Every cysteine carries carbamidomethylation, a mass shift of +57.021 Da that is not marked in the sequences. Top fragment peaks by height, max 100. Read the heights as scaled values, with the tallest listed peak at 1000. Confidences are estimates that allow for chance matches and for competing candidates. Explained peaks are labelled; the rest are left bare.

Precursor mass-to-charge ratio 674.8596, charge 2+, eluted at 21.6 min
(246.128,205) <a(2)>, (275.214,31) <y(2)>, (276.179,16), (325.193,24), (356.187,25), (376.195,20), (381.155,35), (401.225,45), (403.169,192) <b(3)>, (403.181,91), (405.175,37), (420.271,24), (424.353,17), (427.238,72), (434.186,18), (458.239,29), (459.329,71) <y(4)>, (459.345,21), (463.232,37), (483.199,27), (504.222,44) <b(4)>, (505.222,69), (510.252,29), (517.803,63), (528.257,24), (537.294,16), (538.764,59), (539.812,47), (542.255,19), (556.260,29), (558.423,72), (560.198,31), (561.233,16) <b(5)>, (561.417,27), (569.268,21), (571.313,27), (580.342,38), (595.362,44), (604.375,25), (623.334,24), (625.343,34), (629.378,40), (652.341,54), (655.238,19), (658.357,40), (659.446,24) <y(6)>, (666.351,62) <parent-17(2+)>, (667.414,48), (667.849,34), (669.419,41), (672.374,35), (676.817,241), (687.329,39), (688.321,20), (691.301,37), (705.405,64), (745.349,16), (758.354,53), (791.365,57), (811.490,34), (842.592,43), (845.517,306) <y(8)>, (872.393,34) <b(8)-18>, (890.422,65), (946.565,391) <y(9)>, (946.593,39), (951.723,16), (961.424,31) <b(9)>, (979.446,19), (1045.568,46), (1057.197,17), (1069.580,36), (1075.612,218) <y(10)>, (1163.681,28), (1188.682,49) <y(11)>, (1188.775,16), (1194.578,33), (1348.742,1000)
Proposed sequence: CLETGETVAIKK (99%)
Modified residues: only the fixed ones | Chemical formula: C57H101N15O20S | Cleavages seen: 9 of 11 | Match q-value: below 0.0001 | Order taken from the database: T7-V8

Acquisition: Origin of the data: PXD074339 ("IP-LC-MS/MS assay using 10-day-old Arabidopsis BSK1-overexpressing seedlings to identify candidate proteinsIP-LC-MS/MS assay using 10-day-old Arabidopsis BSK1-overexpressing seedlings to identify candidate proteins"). The sample derives from Arabidopsis thaliana. Sample conditions: material: seedlings; time: 10 days; extract: anti-GFP immunoprecipitation. The proteins were cleaved with trypsin. Acquisition details: instrument timsTOF Pro, fragmentation CID.